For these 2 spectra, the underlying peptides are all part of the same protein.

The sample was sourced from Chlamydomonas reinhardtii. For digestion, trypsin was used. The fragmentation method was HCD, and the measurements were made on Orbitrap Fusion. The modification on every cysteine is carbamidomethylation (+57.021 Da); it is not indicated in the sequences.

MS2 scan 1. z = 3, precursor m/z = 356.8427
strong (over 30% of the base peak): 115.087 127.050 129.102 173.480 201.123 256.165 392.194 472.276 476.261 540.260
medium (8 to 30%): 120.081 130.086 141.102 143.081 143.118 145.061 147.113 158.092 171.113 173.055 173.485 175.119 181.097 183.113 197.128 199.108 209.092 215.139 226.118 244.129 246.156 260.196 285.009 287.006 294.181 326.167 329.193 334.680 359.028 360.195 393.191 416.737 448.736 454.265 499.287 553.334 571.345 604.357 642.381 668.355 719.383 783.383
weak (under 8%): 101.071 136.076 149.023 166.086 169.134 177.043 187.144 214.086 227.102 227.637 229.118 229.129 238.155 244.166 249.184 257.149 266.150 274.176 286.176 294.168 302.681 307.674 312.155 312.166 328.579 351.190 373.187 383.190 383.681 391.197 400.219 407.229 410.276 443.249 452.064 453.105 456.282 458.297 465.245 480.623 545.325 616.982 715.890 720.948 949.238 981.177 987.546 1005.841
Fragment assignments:
175.119  y1
246.156  y2
393.191  y3
540.260  y4
668.355  y5
334.680  y5 2+
783.383  y6
392.194  y6 2+
448.736  y7 2+
173.055  b2
158.092  y1-NH3
229.129  y2-NH3
329.193  y3-CH4SO
476.261  y4-CH4SO
604.357  y5-CH4SO
302.681  y5-CH4SO 2+
326.167  y5-NH3 2+
719.383  y6-CH4SO
360.195  y6-CH4SO 2+
383.190  y6-H2O 2+
383.681  y6-NH3 2+
416.737  y7-CH4SO 2+
145.061  a2
391.197  int DKF
120.081  F immonium
Top hit: GDLDKFM(+15.99)AR - high

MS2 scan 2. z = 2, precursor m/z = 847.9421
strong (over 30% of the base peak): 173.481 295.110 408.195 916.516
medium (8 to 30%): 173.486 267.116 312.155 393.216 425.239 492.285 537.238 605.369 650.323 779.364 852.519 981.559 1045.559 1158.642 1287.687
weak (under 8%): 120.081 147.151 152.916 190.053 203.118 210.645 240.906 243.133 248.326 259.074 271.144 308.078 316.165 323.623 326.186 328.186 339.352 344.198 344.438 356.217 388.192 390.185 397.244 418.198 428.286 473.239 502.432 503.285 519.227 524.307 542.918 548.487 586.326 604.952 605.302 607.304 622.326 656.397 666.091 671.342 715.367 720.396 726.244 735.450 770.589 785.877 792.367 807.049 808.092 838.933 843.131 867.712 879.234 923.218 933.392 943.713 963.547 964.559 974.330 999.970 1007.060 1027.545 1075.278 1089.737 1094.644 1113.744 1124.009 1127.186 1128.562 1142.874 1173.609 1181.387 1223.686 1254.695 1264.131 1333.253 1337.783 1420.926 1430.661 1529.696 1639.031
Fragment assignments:
393.216  y3
492.285  y4
605.369  y5
720.396  y6
916.516  y8
1045.559  y9
1158.642  y10
1287.687  y11
295.110  b2
408.195  b3
537.238  b4
650.323  b5
779.364  b6
428.286  y4-CH4SO
656.397  y6-CH4SO
852.519  y8-CH4SO
981.559  y9-CH4SO
1027.545  y9-H2O
1094.644  y10-CH4SO
1223.686  y11-CH4SO
344.198  b3-CH4SO
390.185  b3-H2O
473.239  b4-CH4SO
519.227  b4-H2O
586.326  b5-CH4SO
715.367  b6-CH4SO
267.116  a2
622.326  a5
838.933  precursor-H2O 2+
243.133  int LE
312.155  int PVD
328.186  int VDI
356.217  int LEL
425.239  int PVDI
503.285  int FLEL
524.307  int PVDIV
671.342  int PVDIVM(+15.99)
120.081  F immonium
Top hit: M(+15.99)FLELEPVDIVM(+15.99)VK - high

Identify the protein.
RRM domain-containing protein (CHLRE_17g741850v5, A8JE98).

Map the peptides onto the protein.
MFLELEPVDIVMVK (46-59), GDLDKFMAR (280-288).

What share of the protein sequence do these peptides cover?
The coverage comes to 23 of 295 residues, or 8%.